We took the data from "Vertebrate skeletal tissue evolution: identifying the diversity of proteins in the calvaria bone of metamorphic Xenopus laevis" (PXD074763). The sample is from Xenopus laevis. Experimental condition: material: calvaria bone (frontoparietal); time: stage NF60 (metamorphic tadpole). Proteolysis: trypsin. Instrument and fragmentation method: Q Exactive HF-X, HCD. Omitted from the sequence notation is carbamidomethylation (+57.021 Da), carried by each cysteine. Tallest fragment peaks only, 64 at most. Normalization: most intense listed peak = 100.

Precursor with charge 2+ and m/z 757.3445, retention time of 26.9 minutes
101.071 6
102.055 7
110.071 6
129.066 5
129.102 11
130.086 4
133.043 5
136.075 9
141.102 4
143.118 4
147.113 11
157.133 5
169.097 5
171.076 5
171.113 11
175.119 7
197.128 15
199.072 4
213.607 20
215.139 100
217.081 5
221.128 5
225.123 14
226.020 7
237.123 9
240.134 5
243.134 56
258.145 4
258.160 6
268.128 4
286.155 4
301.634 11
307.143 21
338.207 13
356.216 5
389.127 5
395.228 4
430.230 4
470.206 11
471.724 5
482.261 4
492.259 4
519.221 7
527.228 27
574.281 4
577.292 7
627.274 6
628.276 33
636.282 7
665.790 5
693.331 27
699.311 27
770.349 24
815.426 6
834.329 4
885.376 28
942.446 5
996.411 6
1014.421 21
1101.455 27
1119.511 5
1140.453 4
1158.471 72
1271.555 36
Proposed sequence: EILGSEDAATGYCK [99%]
Formula: C63H100N16O25S
Precursor mass error: -1.4 ppm
Intensity explained: 75%
Bonds covered: 12 of 13
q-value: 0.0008
Protein: Fetuin-B (fetub.L, A0A1L8GA27)
Taxon: Xenopus laevis
Cleavage: one end was not made by the enzyme
What each peak is:
a2: 215.14
y11: 1158.47
b2: 243.13
y12: 1271.56
y5: 628.28
y8: 885.38
y10: 1101.46
y6: 699.31
y4: 527.23
y7: 770.35
y2: 307.14
y9: 1014.42
b2-18: 225.12
b3-18: 338.21
y1-18: 129.10
y3: 470.21
y1: 147.11
int. LG: 171.11
immonium Y: 136.08
a1: 102.06
y12^2: 636.28
y9-18: 996.41
y12-18^2: 627.27
int. LGS-18: 240.13
immonium C(cam): 133.04
int. GSED: 389.13
int. SE: 217.08
b3: 356.22
y11-18: 1140.45
int. SE-18: 199.07
int. LGS: 258.15
y1-17: 130.09
b5-18: 482.26
b4-18: 395.23
int. LG-28: 143.12